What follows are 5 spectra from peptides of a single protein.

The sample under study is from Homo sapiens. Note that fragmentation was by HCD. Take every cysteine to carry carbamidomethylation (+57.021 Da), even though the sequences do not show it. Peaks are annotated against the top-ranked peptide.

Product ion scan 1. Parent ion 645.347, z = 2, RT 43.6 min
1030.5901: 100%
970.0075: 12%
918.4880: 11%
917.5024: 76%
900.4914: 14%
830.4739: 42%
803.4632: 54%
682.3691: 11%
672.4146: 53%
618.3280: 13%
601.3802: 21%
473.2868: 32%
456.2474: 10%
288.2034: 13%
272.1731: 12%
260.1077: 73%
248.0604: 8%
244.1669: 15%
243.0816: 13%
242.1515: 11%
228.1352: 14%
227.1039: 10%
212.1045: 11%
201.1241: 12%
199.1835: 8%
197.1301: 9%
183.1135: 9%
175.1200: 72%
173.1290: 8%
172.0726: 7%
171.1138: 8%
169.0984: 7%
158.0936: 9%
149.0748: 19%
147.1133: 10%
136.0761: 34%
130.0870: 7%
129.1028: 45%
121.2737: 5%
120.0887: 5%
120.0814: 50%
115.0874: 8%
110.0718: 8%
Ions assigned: {"y1": 175.1200, "y2": 288.2034, "y4": 473.2868, "y5": 601.3802, "y6": 672.4146, "y7": 803.4632, "y8": 917.5024, "y9": 1030.5901, "b2": 260.1077, "y1-17": 158.0936, "b2-17": 243.0816, "int. LN": 228.1352, "int. QL": 242.1515}
Best hit: MQLNMAKNALR (0.99)

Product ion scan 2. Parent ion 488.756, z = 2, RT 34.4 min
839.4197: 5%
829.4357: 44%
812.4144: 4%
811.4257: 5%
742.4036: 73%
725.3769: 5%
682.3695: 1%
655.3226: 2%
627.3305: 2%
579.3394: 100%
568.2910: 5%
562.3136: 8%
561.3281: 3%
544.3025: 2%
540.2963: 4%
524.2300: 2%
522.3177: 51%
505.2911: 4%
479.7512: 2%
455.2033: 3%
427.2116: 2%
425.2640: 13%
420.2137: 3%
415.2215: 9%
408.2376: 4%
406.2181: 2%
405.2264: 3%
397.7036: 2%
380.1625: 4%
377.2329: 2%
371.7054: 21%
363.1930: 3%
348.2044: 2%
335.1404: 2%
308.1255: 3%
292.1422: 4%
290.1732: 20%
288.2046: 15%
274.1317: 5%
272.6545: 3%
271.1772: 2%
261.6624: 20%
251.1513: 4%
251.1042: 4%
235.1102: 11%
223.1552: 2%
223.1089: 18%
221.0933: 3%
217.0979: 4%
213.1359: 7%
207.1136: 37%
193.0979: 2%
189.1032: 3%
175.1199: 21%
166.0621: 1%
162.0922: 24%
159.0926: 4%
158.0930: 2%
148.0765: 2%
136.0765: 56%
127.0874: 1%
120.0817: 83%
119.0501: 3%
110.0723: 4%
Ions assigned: {"y1": 175.1199, "y2": 288.2046, "y3": 425.2640, "y4": 522.3177, "y4^2": 261.6624, "y5": 579.3394, "y5^2": 290.1732, "y6": 742.4036, "y6^2": 371.7054, "y7": 829.4357, "y7^2": 415.2215, "b2": 235.1102, "y1-17": 158.0930, "y2-17": 271.1772, "y3-17": 408.2376, "y4-17": 505.2911, "y5-17": 562.3136, "y6-17": 725.3769, "y6-17^2": 363.1930, "y7-18": 811.4257, "y7-17": 812.4144, "y7-18^2": 406.2181, "b2-18": 217.0979, "b3-18": 380.1625, "a2": 207.1136, "precursor-18^2": 479.7512, "int. YG-28": 193.0979, "int. YG": 221.0933, "int. SY-28": 223.1089, "int. HL-28": 223.1552, "int. SY": 251.1042, "int. HL": 251.1513, "int. GPH": 292.1422, "int. SYG": 308.1255, "int. PHL": 348.2044, "int. GPHL": 405.2264, "int. YGPH": 455.2033, "Imm-H": 110.0723, "Imm-F": 120.0817, "Imm-Y": 136.0765}
Best hit: FSYGPHLR (0.99)

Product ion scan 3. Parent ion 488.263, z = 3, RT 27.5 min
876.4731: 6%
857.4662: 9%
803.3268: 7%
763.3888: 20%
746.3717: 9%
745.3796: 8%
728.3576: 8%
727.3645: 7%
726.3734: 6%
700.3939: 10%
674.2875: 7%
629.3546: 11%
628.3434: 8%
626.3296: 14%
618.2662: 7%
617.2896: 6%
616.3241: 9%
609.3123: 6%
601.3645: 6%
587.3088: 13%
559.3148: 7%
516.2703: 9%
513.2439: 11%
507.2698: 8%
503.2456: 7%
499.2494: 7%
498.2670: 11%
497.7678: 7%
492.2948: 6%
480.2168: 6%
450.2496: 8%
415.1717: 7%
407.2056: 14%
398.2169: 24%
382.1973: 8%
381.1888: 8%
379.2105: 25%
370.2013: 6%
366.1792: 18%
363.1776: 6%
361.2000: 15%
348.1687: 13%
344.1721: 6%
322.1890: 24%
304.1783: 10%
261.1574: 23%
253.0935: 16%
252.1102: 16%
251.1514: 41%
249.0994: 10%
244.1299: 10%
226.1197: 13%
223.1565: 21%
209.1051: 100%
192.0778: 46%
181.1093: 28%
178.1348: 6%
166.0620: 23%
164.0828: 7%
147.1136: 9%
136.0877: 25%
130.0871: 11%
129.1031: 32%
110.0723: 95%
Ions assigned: {"y1": 147.1136, "y2": 261.1574, "y3": 398.2169, "y4": 513.2439, "y5": 626.3296, "y6": 763.3888, "y6^2": 382.1973, "y7": 876.4731, "y8^2": 507.2698, "b2": 209.1051, "b3": 322.1890, "b4": 450.2496, "b5": 587.3088, "b6": 700.3939, "y1-18": 129.1031, "y1-17": 130.0871, "y2-17": 244.1299, "y3-17": 381.1888, "y6-18": 745.3796, "y8-18^2": 498.2670, "b3-18": 304.1783, "a2": 181.1093, "a5": 559.3148, "int. HL-28": 223.1565, "int. HL": 251.1514, "int. HN": 252.1102, "int. DH": 253.0935, "int. HLD": 366.1792, "int. HLQ": 379.2105, "int. LQHL": 492.2948, "int. HLQH": 516.2703, "Imm-H": 110.0723}
Best hit: AHLQHLHLDHNK (0.99)

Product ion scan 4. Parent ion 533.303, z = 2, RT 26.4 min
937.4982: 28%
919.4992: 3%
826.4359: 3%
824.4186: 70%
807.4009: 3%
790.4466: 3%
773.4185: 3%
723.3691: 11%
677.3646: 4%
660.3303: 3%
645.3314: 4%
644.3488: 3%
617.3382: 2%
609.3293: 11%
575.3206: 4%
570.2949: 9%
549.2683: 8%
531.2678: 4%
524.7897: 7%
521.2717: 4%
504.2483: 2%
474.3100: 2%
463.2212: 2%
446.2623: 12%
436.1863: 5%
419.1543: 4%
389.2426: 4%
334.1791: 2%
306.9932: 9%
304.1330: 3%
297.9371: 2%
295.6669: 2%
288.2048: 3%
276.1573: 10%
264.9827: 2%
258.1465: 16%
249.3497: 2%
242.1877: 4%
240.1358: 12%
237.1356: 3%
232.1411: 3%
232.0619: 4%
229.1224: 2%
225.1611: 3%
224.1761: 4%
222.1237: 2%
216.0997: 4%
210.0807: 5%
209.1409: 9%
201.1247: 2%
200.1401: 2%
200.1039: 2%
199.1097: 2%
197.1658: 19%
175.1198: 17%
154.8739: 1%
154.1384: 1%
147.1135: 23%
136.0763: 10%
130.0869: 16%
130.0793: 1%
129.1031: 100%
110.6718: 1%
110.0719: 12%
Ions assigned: {"y1": 147.1135, "y2": 276.1573, "y3": 389.2426, "y4": 446.2623, "y5": 609.3293, "y6": 723.3691, "y7": 824.4186, "y8": 937.4982, "b2": 242.1877, "b6": 677.3646, "b7": 790.4466, "b8": 919.4992, "y1-18": 129.1031, "y1-17": 130.0869, "y2-18": 258.1465, "y7-17": 807.4009, "b2-18": 224.1761, "b2-17": 225.1611, "b6-17": 660.3303, "b7-17": 773.4185, "precursor-17^2": 524.7897, "int. TN": 216.0997, "int. YGI": 334.1791, "int. TNYG": 436.1863, "int. YGIE": 463.2212, "Imm-Y": 136.0763}
Best hit: KITNYGIEK (0.99)

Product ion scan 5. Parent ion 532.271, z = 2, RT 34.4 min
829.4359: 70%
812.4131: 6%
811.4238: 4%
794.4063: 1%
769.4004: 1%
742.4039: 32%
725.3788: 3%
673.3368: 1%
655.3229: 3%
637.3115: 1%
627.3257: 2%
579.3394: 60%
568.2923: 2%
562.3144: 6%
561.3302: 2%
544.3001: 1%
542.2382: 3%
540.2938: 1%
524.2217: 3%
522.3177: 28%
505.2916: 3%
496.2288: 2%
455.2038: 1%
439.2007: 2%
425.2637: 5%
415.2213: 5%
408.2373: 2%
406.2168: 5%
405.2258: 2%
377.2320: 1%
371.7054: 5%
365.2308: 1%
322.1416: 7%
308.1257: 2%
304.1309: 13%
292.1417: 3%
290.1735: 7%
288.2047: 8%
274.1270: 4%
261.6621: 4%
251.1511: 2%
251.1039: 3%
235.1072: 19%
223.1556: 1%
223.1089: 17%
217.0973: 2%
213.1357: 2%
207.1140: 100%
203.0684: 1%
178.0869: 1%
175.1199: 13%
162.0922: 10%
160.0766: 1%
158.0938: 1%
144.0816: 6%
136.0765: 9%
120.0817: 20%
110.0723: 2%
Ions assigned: {"y1": 175.1199, "y2": 288.2047, "y3": 425.2637, "y4": 522.3177, "y4^2": 261.6621, "y5": 579.3394, "y5^2": 290.1735, "y6": 742.4039, "y6^2": 371.7054, "y7": 829.4359, "y7^2": 415.2213, "b2": 235.1072, "b3": 322.1416, "y1-17": 158.0938, "y3-17": 408.2373, "y4-17": 505.2916, "y5-17": 562.3144, "y6-17": 725.3788, "y7-18": 811.4238, "y7-17": 812.4131, "y7-18^2": 406.2168, "b2-18": 217.0973, "b3-18": 304.1309, "b5-18": 524.2217, "a2": 207.1140, "int. SY-28": 223.1089, "int. HL-28": 223.1556, "int. SY": 251.1039, "int. HL": 251.1511, "int. GPH": 292.1417, "int. SYG": 308.1257, "int. GPHL": 405.2258, "int. YGPH": 455.2038, "Imm-H": 110.0723, "Imm-F": 120.0817, "Imm-Y": 136.0765}
Best hit: SFSYGPHLR (0.99)

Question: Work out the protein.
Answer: Keratocan (KERA, O60938).

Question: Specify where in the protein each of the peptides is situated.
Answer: KITNYGIEK (106-114), MQLNMAKNALR (195-205), AHLQHLHLDHNK (282-293), SFSYGPHLR (315-323), FSYGPHLR (316-323).

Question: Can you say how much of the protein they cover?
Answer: 12% of the protein: 41 of 352 residues.